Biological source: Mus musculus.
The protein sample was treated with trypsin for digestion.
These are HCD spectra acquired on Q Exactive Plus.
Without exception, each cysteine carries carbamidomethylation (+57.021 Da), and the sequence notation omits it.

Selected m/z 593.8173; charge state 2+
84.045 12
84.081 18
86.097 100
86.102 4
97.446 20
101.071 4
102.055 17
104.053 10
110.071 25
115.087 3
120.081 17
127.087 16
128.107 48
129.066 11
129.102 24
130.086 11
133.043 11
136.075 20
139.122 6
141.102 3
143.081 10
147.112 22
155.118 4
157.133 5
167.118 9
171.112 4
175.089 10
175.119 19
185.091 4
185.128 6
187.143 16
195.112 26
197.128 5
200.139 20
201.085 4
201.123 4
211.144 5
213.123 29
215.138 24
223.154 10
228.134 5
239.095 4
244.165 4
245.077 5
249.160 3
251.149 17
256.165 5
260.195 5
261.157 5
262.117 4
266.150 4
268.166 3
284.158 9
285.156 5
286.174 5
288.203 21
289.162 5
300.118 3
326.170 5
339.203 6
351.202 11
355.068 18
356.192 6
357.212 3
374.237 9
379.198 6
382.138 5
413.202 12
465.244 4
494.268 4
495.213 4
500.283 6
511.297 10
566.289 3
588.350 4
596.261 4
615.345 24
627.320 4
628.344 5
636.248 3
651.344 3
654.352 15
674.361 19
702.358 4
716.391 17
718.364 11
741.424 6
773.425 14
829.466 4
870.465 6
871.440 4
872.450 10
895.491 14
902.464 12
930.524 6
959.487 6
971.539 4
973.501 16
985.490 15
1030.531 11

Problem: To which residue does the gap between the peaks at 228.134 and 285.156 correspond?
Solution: A residue mass of 57.021, that of glycine (G), matches the observed gap of 57.022.

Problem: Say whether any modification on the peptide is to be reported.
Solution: Yes, report oxidation on M9.

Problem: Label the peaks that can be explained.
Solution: [(84.045, "immonium E-H2O"), (86.097, "immonium L/I"), (102.055, "immonium E"), (104.053, "immonium M"), (175.119, "y1"), (200.139, "a2"), (228.134, "b2"), (285.156, "b3"), (356.192, "b4"), (654.352, "y6-CH4SO"), (718.364, "y6"), (902.464, "y8"), (959.487, "y9")]

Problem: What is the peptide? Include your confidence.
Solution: NIGALPVEM[Oxidation]AR - probable
Likely interfering peptide: AALTLTPSAVNK (2+), giving b2 143.081, y1 147.112, b3 256.165, y2 261.157, b4 357.212, y6 615.345, y7 716.391, y9 930.524